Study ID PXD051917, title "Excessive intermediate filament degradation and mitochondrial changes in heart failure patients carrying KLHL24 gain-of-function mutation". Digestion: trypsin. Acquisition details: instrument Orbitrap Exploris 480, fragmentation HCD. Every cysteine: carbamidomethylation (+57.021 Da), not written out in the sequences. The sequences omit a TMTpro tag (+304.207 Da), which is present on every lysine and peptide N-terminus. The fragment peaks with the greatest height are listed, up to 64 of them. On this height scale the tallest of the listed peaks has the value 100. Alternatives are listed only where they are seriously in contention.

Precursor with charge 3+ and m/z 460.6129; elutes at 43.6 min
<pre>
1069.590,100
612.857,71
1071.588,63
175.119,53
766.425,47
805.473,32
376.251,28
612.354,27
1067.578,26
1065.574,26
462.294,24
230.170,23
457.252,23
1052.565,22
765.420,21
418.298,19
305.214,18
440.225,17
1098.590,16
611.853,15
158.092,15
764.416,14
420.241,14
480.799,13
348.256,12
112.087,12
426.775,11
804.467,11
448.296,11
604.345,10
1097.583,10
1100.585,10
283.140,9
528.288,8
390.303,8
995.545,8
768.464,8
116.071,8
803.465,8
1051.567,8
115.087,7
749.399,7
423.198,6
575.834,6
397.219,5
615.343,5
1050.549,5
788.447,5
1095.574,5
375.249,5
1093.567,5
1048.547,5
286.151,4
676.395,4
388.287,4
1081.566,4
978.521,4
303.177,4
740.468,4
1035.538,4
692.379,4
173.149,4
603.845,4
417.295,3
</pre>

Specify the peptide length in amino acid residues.
7 residues in total.

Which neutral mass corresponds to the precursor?
Take the m/z, subtract 1.00728, multiply what remains by 3, and you get 1378.817 Da.

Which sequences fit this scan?
1) DKAPGQR (confidence 99%)

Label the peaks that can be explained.
y1	175.119
b3^2	462.294
y4	457.252
intact tag	305.214
y4-17	440.225
y1-17	158.092
b1	420.241
y6^2	480.799
imm R-17	112.087
b2^2	426.775
y5	528.288
y2-17	286.151
y2	303.177

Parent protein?
Talin-2 (TLN2, Q9Y4G6), residues 1655 to 1661.

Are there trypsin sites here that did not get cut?
It contains 1, located after K2.

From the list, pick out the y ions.
y1, y2, y4, y5 and y6.